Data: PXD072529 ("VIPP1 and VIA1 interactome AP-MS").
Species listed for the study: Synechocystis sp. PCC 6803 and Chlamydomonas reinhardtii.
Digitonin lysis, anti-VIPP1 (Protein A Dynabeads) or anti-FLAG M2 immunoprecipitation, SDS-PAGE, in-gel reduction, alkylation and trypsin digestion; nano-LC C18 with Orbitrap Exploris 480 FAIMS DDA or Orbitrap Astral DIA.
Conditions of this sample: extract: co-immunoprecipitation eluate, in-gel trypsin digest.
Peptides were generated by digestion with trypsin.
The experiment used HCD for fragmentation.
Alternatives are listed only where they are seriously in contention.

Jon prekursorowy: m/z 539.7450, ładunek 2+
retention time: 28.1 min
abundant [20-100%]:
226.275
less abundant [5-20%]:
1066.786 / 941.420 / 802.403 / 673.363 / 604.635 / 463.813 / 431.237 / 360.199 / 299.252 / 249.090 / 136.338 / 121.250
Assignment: M[Oxidation]EELEAANR - 0.99
Modified residues: oxidation on M1
Molecular formula: C42H71N13O18S
Calculated mass: 1077.4761 Da
Error: -0.6 ppm
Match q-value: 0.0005
From protein: C2 NT-type domain-containing protein (CHLRE_09g392655v5, A0A2K3DEA8)
Location: 1893-1901
Residues the ladder does not order: M1-E2, L4-E5, A7-R9
Fragment annotation:
* 360.199 = y3
* 431.237 = y4
* 673.363 = y6
* 802.403 = y7
* 249.090 = a2